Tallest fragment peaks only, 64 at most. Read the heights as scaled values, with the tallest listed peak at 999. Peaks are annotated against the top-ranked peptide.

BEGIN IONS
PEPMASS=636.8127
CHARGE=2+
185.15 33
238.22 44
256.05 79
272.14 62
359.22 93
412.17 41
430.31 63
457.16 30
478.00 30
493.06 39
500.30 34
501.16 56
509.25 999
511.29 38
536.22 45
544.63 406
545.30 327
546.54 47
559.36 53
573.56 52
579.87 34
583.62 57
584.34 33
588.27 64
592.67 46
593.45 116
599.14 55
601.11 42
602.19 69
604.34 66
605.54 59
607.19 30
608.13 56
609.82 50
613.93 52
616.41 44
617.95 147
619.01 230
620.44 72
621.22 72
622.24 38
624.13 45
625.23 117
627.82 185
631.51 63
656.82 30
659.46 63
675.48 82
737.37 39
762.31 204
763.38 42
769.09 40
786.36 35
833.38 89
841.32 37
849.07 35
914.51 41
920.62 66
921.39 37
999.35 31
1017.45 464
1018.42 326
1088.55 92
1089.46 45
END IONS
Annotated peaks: {"185.15": "b2", "238.22": "b3-H2O", "256.05": "b3", "272.14": "y2", "359.22": "y3", "430.31": "y4", "509.25": "y11 2+", "511.29": "b6", "544.63": "y12 2+", "588.27": "y6", "593.45": "y13 2+", "627.82": "precursor-H2O 2+", "675.48": "y7", "762.31": "y8", "763.38": "y8 isotope", "833.38": "y9", "914.51": "b11", "1017.45": "y11", "1018.42": "y11 isotope", "1088.55": "y12", "1089.46": "y12 isotope"}
Sequence: SPAPSASSSAASPR
Estimated confidence: 99%
Formula: C51H85N17O21
Calculated mass: 1271.6106 Da
Error: +0.2 ppm
Share of listed intensity explained: 57%
Bond coverage: 10 of 13
Neutral mass: 1271.611 Da

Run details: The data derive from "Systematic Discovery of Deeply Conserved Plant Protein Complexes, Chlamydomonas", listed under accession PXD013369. The analysed material came from Chlamydomonas reinhardtii. Co-fractionation mass spectrometry (CF-MS) of Chlamydomonas reinhardtii native protein extracts, used to find conserved plant protein complexes. Whole-organism extract of strain UTEX 90 was separated by size exclusion and by ion exchange chromatography. An attempted nuclear extract of the cell-wall-less strain UTEX 2337 was separated by size exclusion. Each fraction was analysed by LC-MS/MS. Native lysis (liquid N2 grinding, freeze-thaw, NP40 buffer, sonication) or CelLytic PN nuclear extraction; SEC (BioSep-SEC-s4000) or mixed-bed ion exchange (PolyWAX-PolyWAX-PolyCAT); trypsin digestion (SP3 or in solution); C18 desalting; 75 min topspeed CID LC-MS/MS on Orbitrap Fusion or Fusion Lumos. Experimental condition: run type: fraction series; strain: UTEX 2337 (cell wall-less); material: whole cells; extract: nuclear extract (CelLytic PN kit); method: size exclusion fractionation (BioSep-SEC-s4000), Orbitrap Fusion; fraction: 14. Proteolysis: trypsin. Fragments were measured at unit resolution, so match them within 0.5 m/z.